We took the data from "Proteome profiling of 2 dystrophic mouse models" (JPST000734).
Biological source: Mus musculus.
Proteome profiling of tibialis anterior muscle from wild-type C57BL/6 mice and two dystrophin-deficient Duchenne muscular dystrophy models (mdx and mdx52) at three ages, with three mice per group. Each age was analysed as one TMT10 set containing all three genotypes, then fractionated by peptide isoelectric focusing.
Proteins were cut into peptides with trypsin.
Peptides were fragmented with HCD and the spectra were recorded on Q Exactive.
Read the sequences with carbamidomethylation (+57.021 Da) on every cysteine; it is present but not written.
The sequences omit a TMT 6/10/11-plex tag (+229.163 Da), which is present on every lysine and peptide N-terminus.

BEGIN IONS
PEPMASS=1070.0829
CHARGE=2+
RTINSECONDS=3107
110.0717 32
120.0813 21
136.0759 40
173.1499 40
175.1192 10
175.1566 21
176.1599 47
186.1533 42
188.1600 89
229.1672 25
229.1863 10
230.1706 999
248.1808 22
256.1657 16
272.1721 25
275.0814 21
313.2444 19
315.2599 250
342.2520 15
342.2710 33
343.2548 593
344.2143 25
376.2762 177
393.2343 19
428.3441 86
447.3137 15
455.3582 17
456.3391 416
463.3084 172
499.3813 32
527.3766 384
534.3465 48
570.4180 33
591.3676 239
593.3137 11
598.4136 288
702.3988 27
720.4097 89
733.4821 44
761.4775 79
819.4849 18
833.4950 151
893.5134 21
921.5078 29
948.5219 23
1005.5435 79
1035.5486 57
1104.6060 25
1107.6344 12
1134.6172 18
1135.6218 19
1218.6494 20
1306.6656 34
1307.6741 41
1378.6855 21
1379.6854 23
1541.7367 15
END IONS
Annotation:
imm. Y	136.0759
intact tag	230.1706
IAA internal	256.1657
CN internal	275.0814
a1	315.2599
b1	343.2548
y1	376.2762
a2	428.3441
b2	456.3391
y2	463.3084
a3	499.3813
b3	527.3766
y3	534.3465
a4	570.4180
y4	591.3676
b4	598.4136
y5-H2O	702.3988
y5	720.4097
a5	733.4821
b5	761.4775
y6	833.4950
a6	893.5134
b6	921.5078
y7	948.5219
y8	1005.5435
b7	1035.5486
y9	1104.6060
b8	1134.6172
b8 13C	1135.6218
y10	1218.6494
b10	1306.6656
b10 13C	1307.6741
y11	1378.6855
y11 13C	1379.6854
y12	1541.7367
Possible peptides:
- LIAAYCNVGDIEGASK 0.99
Modified residues: only the fixed ones; Chemical formula: C88[13C]8H157N21[15N]2O29S; Precursor error: +3.0 ppm; Matched intensity: 89%; Cleavages seen: 15 of 15; From protein: Leucine-rich PPR motif-containing protein, mitochondrial (Lrpprc, Q6PB66); Location: 202-217; Species: Mus musculus; Order not fixed by the main ion series: none